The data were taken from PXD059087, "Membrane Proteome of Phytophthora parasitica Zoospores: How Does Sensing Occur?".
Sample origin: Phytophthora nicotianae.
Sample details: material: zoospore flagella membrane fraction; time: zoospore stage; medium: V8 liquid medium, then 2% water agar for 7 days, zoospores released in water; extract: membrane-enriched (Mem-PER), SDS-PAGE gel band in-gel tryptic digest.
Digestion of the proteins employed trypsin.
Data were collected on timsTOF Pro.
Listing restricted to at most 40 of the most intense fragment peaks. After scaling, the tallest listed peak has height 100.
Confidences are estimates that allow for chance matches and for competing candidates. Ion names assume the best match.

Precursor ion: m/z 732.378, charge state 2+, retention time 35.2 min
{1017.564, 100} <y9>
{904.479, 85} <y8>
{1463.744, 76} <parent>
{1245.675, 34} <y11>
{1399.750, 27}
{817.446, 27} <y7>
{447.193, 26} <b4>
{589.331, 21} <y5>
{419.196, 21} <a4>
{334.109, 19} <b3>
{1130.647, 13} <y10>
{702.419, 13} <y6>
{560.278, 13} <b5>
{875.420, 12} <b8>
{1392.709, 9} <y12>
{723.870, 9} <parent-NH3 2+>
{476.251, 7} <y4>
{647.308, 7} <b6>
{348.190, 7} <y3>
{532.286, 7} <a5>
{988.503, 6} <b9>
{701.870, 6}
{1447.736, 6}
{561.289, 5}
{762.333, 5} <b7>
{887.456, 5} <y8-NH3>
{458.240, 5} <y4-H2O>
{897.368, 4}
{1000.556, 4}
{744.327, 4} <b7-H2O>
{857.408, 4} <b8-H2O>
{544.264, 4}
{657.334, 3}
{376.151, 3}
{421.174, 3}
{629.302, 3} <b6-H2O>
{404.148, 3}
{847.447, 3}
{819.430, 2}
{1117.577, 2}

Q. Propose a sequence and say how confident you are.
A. AM[+15.9949]DILSDILQNSK
Probability correct: 99%

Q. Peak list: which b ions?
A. b3, b4, b5, b6, b7, b8 and b9.

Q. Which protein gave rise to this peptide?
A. mitochondrial processing peptidase (L915_07832, W2GXQ1), residues 131 to 143; the same sequence is also encoded elsewhere (other genes: 1).

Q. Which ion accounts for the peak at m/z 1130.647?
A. m/z 1130.647 is due to y10, that is, the last 10 residues (ILSDILQNSK), charge 1+.

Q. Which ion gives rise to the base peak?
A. Peak at m/z 1017.564, assigned y9: the last 9 residues (LSDILQNSK), charge 1+.